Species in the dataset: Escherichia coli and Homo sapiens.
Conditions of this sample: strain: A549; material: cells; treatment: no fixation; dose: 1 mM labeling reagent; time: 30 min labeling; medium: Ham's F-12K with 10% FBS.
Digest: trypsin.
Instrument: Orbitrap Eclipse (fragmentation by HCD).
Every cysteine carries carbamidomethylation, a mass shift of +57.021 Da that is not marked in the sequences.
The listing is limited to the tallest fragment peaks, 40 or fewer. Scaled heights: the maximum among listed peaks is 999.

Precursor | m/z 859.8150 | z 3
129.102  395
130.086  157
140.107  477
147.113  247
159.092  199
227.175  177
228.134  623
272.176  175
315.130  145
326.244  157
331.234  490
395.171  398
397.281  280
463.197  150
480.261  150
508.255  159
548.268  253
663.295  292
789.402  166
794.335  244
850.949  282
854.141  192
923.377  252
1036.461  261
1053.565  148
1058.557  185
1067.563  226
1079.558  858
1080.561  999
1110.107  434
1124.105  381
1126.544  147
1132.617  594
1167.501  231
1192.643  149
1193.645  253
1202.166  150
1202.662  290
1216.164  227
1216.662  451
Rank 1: LWSTFHRPELVRPALENSLK(prop)K, 40%
Fragment annotation:
  129.102 y1-H2O
  130.086 y1-NH3
  147.113 y1
  159.092 W immonium
  272.176 a2
  331.234 y2
  854.141 prec-NH3+++
  1058.557 b18-H2O++
  1067.563 b18++
  1124.105 b19++
  1216.164 b20++
  1216.662 b20++ isotope